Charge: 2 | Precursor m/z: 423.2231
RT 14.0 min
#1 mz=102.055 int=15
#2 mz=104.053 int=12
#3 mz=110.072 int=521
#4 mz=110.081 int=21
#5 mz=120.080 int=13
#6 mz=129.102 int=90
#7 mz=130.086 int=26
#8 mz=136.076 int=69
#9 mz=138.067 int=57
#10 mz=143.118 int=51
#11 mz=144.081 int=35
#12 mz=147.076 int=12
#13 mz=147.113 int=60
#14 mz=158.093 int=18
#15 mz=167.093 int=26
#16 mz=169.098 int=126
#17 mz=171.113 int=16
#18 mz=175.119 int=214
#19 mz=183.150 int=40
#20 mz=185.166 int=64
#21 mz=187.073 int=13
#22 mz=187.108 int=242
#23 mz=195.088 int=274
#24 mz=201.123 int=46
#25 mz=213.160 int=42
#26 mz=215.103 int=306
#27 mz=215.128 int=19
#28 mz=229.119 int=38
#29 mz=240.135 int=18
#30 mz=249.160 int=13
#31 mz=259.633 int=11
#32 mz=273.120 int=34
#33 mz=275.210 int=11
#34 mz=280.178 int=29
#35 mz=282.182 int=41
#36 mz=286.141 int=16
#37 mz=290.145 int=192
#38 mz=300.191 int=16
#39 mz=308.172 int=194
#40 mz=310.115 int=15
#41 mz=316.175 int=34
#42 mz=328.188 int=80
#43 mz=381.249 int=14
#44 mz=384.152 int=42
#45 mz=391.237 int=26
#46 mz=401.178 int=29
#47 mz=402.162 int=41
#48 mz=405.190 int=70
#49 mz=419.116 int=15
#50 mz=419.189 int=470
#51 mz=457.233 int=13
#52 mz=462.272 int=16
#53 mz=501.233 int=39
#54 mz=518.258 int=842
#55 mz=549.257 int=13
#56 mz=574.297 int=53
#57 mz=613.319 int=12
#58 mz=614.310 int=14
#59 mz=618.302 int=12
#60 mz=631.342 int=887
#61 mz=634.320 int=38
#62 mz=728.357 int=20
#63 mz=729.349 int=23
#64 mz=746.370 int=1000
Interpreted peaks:
- 746.370: y6
- 631.342: y5
- 518.258: y4
- 419.189: y3
- 215.103: b2
- 187.108: a2
- 175.119: y1
- 290.145: y2
- 328.188: b3
- 185.166: internal IV-28
- 201.123: internal DI-28
- 213.160: internal IV
- 402.162: y3-17
- 501.233: y4-17
- 229.119: internal DI
- 273.120: y2-17
- 316.175: y5(2+)
- 401.178: y3-18
- 729.349: y6-17
- 728.357: y6-18
- 158.093: y1-17
- 300.191: a3
- 102.055: Imm-E
- 614.310: y5-17
- 457.233: internal DIVE
- 259.633: y4(2+)
Peptide: VDIVEDR, 99%
Modifications: none; Molecular formula: C35H60N10O14; Calculated monoisotopic mass: 844.4290 Da; Precursor mass error: +3.1 ppm; Taxon: Methanococcus maripaludis; Neutral mass: 844.432 Da; Order taken from the database: none

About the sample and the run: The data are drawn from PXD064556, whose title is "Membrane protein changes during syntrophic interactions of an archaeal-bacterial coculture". Organisms in this study: Nitratidesulfovibrio vulgaris str. Hildenborough and Methanococcus maripaludis S2. The protease here was trypsin. Peptides were fragmented with HCD and the spectra were recorded on Orbitrap Exploris 480.